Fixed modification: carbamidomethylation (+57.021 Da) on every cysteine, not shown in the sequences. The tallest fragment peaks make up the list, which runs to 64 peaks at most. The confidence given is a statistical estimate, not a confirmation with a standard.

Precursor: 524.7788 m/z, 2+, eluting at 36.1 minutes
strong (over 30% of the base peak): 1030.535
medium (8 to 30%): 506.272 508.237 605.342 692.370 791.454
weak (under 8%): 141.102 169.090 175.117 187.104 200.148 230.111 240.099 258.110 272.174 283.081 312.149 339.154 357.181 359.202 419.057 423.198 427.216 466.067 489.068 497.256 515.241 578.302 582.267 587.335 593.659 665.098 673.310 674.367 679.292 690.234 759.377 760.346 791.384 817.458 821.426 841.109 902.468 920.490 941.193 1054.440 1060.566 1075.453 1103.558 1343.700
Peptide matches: {"QEVSVFSPR": "90%"}
Elemental formula: C46H73N13O15
Error: +7.8 ppm
Intensity explained: 42%
Bond coverage: 8 of 8
Observed mass: 1047.543 Da
Order not shown by the fragments: none
Peak assignments: 175.117 = y1, 272.174 = y2, 359.202 = y3, 506.272 = y4, 605.342 = y5, 692.370 = y6, 791.454 = y7, 920.490 = y8, 258.110 = b2, 357.181 = b3, 587.335 = y5-H2O, 674.367 = y6-H2O, 902.468 = y8-H2O, 240.099 = b2-H2O, 673.310 = b6-NH3, 759.377 = b7-H2O, 760.346 = b7-NH3, 230.111 = a2

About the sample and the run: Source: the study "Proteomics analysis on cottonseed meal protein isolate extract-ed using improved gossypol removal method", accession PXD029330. Material from Gossypium hirsutum was analysed. Recorded for this sample: material: cottonseed meal protein isolate; treatment: gossypol removal (phosphoric acid in ethanol). The proteins were cleaved with trypsin. The experiment used TripleTOF 6600 as its mass spectrometer.